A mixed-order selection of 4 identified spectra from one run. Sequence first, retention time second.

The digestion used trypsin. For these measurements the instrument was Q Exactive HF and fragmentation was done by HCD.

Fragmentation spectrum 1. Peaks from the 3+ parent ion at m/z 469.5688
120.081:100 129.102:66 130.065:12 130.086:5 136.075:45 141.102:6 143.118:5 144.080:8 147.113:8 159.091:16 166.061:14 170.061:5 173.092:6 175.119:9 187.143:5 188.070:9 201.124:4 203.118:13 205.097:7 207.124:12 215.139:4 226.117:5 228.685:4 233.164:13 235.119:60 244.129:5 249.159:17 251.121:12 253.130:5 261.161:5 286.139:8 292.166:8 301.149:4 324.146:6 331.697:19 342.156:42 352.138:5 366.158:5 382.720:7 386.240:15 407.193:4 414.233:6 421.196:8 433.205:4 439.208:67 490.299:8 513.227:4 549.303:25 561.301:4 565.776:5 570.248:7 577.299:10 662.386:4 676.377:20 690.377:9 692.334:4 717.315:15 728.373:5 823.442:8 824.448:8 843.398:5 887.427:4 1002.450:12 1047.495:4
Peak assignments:
immonium F: 120.081
immonium Y: 136.075
immonium W: 159.091
y1: 205.097
internal PH-CO: 207.124
internal IF-CO: 233.164
internal PH: 235.119
internal KD: 244.129
a2: 249.159
internal IF: 261.161
internal DGI: 286.139
internal YK: 292.166
internal KDG: 301.149
y2-H2O: 324.146
y2: 342.156
internal MPH: 366.158
internal YKD: 407.193
internal KDGI: 414.233
y3-H2O: 421.196
internal DGIF: 433.205
y3: 439.208
internal FMPH: 513.227
a5: 549.303
y9 2+: 565.776
y4: 570.248
b5: 577.299
a6: 662.386
b6: 690.377
y5: 717.315
y7: 887.427
y8: 1002.450
Proposed sequence: LYKDGIFMPHW
Conf.: very high
RT (min): 41.8

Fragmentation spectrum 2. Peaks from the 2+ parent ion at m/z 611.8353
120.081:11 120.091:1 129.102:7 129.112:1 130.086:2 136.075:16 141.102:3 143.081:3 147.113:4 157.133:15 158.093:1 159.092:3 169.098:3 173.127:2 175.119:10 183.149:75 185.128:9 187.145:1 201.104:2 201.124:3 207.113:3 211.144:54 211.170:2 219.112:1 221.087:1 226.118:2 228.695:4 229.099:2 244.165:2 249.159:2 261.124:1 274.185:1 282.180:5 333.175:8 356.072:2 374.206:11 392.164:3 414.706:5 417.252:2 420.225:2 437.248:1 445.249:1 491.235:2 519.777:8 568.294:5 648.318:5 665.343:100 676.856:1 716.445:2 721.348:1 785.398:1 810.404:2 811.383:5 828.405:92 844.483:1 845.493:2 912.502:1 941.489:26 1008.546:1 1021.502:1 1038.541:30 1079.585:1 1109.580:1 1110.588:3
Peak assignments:
immonium R: 129.112
immonium Y: 136.075
internal AP-CO: 141.102
a2: 157.133
y1-NH3: 158.093
internal AP: 169.098
y1: 175.119
internal PI-CO: 183.149
b2: 185.128
internal PM-CO: 201.104
internal PI: 211.144
internal PM: 229.099
internal YP: 261.124
y2: 274.185
b3: 282.180
y5 2+: 333.175
internal PIY: 374.206
internal YPM: 392.164
y6 2+: 414.706
y3-NH3: 420.225
y3: 437.248
internal PMYV: 491.235
y8 2+: 519.777
y4: 568.294
y5-NH3: 648.318
y5: 665.343
y6-NH3: 811.383
y6: 828.405
y7: 941.489
y8: 1038.541
y9: 1109.580
Proposed sequence: IAPIYPMYVR
Conf.: very high
RT (min): 39.0

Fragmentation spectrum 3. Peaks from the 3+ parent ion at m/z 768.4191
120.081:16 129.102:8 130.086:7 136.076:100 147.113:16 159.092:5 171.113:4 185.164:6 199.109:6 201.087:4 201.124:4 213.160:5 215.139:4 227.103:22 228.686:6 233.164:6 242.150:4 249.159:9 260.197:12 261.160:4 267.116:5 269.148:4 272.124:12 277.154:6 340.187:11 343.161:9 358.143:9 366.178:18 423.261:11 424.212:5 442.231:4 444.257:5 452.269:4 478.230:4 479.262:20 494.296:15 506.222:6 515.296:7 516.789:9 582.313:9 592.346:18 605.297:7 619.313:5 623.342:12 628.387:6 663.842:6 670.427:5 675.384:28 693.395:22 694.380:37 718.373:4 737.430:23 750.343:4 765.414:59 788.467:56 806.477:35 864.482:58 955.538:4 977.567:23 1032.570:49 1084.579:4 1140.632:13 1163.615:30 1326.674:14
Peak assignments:
y1-H2O: 129.102
y1-NH3: 130.086
immonium Y: 136.076
y1: 147.113
internal VA: 171.113
internal LV-CO: 185.164
internal PE-CO: 199.109
internal AE: 201.087
a2: 201.124
internal LV: 213.160
internal IT: 215.139
internal PE: 227.103
internal VAA: 242.150
internal YL-CO: 249.159
y2: 260.197
internal AAE: 272.124
internal YL: 277.154
internal LPE: 340.187
internal AAEA: 343.161
internal PEM: 358.143
b3: 366.178
y3: 423.261
b8 2+: 452.269
b4: 479.262
y4: 494.296
b9 2+: 516.789
b10 2+: 582.313
b5: 592.346
y5: 623.342
b11 2+: 663.842
b6-H2O: 675.384
b6: 693.395
y6: 694.380
y7: 765.414
b7-H2O: 788.467
b7: 806.477
y8: 864.482
y9: 977.567
b9: 1032.570
y10: 1140.632
b10: 1163.615
b11: 1326.674
Proposed sequence: DIHIITLPEMYLVAAEAYLK
Conf.: very high
RT (min): 50.9

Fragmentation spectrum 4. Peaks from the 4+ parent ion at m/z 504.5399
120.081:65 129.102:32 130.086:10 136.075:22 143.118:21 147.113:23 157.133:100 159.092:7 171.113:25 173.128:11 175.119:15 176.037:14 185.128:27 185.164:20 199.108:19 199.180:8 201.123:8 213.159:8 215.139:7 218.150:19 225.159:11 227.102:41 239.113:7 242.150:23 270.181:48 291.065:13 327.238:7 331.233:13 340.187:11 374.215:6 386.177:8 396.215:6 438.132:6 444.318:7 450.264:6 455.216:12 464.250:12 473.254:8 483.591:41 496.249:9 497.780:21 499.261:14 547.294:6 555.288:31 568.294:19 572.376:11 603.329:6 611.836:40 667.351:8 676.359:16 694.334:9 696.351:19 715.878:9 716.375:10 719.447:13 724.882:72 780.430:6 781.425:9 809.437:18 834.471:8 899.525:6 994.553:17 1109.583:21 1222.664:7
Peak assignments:
internal IG-CO: 143.118
a2: 157.133
internal IG: 171.113
y1: 175.119
b2: 185.128
internal LV-CO: 185.164
internal PE-CO: 199.108
internal LV: 213.159
internal PE: 227.102
b3: 242.150
internal GLV: 270.181
internal IPE: 340.187
y3: 374.215
internal PELN(deam): 455.216
y13 3+: 483.591
y9 2+: 497.780
y10 2+: 555.288
y5: 568.294
y11 2+: 611.836
y12-H2O 2+: 667.351
y12 2+: 676.359
y6: 696.351
y13-H2O 2+: 715.878
y13-NH3 2+: 716.375
y13 2+: 724.882
y14 2+: 781.425
y7: 809.437
y9: 994.553
y10: 1109.583
y11: 1222.664
Proposed sequence: AIGLVIPELN(deam)GKLQGHAQR
Conf.: very high
RT (min): 38.8